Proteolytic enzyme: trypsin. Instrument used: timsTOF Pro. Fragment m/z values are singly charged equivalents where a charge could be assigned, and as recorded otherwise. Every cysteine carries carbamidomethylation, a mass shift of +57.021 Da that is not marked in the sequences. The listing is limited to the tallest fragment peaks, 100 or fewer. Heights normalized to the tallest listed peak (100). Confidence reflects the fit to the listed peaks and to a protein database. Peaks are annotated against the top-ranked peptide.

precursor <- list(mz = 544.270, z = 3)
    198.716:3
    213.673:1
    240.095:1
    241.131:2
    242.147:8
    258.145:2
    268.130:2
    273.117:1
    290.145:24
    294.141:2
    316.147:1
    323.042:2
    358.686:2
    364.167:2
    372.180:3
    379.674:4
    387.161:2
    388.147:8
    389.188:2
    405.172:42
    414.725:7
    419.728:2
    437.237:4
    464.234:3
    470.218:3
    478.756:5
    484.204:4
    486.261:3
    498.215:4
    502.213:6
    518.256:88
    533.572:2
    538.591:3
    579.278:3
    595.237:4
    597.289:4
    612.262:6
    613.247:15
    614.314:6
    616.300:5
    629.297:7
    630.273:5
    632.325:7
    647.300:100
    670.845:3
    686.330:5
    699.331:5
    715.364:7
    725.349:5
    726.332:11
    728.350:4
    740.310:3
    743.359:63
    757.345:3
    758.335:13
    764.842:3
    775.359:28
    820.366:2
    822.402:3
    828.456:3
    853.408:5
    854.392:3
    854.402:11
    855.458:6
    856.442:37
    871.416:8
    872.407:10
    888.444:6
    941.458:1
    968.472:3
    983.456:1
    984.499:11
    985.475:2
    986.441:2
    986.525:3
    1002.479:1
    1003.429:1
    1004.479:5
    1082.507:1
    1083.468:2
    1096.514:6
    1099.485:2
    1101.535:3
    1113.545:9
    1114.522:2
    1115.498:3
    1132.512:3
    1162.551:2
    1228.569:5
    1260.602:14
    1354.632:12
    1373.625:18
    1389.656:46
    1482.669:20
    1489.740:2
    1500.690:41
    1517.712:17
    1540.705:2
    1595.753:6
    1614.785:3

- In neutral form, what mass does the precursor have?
  Neutral mass: 1629.788 Da; formula: (m/z − 1.00728) × 3.

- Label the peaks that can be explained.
  - y5, 647.300
- y4, 518.256
- b6, 743.359
- y11, 1389.656
- y3, 405.172
- y12-NH3, 1500.690
- b7, 856.442
- y6, 775.359
- y2, 290.145
- y12, 1517.712
- y10, 1260.602
- y6-NH3, 758.335
- b8, 984.499
- b6-NH3, 726.332
- b9, 1113.545
- b2, 242.147
- y3-NH3, 388.147
- y7-NH3, 871.416
- y5-H2O, 629.297
- a6, 715.364
- y7, 888.444
- internal-EKED, 502.213
- b9-NH3, 1096.514
- y11-H2O(2+), 686.330
- y5-NH3, 630.273
- b6-H2O, 725.349
- y6-NH3(2+), 379.674
- y6-H2O, 757.345
- b6(2+), 372.180
- y9, 1132.512
- y9-NH3, 1115.498
- prec-NH3(3+), 538.591
- y8-NH3, 986.441
- y3-H2O, 387.161
- internal-EK, 258.145
- y2-NH3, 273.117

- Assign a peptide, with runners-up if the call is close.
  LQEKEDLQELN(deam)DR - 90%